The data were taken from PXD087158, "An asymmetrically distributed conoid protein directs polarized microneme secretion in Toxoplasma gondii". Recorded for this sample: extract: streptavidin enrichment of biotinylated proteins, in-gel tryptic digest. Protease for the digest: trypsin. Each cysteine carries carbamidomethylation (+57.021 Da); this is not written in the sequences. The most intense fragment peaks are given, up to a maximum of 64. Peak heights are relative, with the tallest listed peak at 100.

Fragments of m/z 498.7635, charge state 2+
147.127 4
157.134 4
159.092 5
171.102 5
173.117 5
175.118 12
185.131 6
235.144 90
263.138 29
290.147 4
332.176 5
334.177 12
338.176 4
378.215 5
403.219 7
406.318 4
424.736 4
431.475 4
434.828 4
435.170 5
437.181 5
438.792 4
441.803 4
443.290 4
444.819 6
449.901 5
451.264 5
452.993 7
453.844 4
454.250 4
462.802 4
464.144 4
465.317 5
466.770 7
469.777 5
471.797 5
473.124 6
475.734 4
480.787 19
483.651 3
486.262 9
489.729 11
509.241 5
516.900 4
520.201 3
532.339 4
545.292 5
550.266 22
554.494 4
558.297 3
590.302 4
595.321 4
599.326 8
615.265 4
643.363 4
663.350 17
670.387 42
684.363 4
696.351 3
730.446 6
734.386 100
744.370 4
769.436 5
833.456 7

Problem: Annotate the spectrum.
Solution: 175.118 is y1, 290.147 is y2, 437.181 is y3, 550.266 is y4, 663.350 is y5, 332.176 is y5^2, 734.386 is y6, 833.456 is y7, 263.138 is b2, 334.177 is b3, 670.387 is y6-64, 235.144 is a2

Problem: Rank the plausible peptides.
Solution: YVAILM[Oxidation]DR
Assignment confidence: very strong

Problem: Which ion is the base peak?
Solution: m/z 734.386 is labelled y6, which refers to the last 6 residues (AILMDR), charge 1+.

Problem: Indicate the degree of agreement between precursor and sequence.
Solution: By calculation the m/z is 498.7628, which means an error of +1.4 ppm.

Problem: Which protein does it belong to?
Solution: Succinate--CoA ligase [ADP-forming] subunit beta, mitochondrial (TGME49_309752, A0A125YHZ4), residues 197 to 204.